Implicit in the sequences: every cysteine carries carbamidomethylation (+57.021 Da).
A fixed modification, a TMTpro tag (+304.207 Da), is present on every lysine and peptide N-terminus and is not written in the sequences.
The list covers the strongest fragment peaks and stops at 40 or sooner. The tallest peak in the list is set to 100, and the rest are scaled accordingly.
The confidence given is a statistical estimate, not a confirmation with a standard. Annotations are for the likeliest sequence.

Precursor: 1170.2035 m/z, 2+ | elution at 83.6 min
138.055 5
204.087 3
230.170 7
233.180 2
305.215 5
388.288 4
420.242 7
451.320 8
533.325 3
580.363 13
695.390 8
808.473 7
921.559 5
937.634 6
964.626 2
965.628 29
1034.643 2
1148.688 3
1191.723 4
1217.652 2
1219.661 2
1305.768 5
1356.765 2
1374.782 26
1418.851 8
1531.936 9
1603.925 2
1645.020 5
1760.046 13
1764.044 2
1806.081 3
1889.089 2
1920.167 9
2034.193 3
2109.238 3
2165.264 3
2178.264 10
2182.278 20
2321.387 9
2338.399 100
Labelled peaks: 305.22 cleaved tag | 420.24 b1 | 451.32 y1 | 533.33 b2 | 580.36 y2 | 695.39 y3 | 808.47 y4 | 921.56 y5 | 937.63 a3 | 965.63 b3 | 1034.64 y6 | 1148.69 y7 | 1191.72 b5 | 1305.77 b6 | 1356.77 y9-H2O | 1374.78 y9 | 1418.85 b7 | 1531.94 b8 | 1645.02 b9 | 1760.05 b10 | 1889.09 b11 | 1920.17 y11
Possible sequences:
* DLKPENLLLDEK - very strong
Mods: only the fixed ones; Calculated mass: 2338.3929 Da; Bonds covered: 10 of 11; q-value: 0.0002; Neutral mass: 2338.392 Da; Order taken from the database: P4-E5

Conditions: Species: Rattus norvegicus. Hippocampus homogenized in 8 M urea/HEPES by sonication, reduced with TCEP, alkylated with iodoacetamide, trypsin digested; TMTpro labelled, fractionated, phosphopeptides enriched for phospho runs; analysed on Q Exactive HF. Digestion enzyme: trypsin. MS instrument: Q Exactive HF.